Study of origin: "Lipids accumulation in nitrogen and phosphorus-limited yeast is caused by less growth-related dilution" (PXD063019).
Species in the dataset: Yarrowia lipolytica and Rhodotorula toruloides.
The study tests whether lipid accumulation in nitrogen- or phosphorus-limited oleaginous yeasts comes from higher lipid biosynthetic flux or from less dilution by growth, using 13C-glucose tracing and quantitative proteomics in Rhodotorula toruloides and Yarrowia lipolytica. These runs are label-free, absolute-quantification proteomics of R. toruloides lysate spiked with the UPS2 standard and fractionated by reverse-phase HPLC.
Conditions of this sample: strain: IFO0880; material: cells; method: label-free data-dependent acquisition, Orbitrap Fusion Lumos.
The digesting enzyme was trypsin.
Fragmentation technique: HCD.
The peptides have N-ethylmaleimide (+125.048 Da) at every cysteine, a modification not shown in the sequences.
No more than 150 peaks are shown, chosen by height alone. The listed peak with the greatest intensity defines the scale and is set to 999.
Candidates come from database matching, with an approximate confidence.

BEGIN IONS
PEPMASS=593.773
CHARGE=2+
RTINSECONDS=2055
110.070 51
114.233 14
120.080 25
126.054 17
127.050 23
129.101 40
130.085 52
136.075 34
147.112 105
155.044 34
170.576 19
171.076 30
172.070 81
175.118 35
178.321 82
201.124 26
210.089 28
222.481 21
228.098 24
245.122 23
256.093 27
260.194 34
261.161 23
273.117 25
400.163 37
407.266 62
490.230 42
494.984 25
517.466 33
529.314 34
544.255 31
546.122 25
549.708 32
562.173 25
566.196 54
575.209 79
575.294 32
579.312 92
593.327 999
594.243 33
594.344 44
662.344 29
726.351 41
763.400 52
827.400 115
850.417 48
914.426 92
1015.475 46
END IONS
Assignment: GNTSTM[+15.9949]GN[+0.9840]FIK
Reliability: very high, 98%
Modifications: oxidation on M6 and deamidation on N8; Calculated monoisotopic mass: 1185.5336 Da; Share of listed intensity explained: 33%; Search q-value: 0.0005; Protein: Small ribosomal subunit protein uS5 (FGENESH: predicted gene_3.548, A0A061AXW8); Residues: 205-215; Taxon: Rhodotorula toruloides; Measured neutral mass: 1185.531 Da
Labelled peaks:
147.112	y1 +K
260.194	y2 +I
407.266	y3 +F
579.312	y5 +GN[+0.9840]
726.351	y6 +M[+15.9949]
827.400	y7 +T
914.426	y8 +S
1015.475	y9 +T
172.070	b2 +GN
273.117	b3 +T
129.101	y1-H2O
130.085	y1-NH3
763.400	y7-CH4SO
155.044	b2-NH3
256.093	b3-NH3
245.122	a3
261.161	FI internal
120.080	immonium F